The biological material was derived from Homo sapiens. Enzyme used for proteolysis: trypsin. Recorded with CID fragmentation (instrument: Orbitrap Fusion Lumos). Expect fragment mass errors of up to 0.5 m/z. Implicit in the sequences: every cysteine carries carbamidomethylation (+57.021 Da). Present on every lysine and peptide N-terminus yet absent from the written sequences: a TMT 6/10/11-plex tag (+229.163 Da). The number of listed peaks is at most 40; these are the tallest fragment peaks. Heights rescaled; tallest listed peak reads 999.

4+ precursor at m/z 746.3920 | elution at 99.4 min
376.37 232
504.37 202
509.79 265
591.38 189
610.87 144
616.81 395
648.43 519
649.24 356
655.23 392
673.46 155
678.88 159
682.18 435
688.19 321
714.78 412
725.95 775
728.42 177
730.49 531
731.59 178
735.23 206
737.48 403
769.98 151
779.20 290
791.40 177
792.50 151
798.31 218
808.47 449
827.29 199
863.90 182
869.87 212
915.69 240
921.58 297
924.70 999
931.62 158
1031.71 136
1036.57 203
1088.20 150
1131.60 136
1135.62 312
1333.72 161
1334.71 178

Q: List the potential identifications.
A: TTPM[Oxidation]DSTGVPHILEHTVLCGSQK (confidence 0.99)

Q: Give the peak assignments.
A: 376.37: y(1), 504.37: y(2), 591.38: y(3), 616.81: y(14) 3+ or b(10) 2+, 648.43: y(4), 655.23: b(16) 3+, 688.19: b(17) 3+, 725.95: b(18) 3+, 769.98: y(19) 3+, 779.20: b(19) 3+, 791.40: b(5), 808.47: y(5), 827.29: b(21) 3+, 869.87: b(22) 3+, 915.69: y(14)-H2O 2+, 921.58: y(6), 924.70: y(14) 2+, 931.62: b(15) 2+, 1031.71: b(17) 2+, 1036.57: b(8), 1135.62: b(9)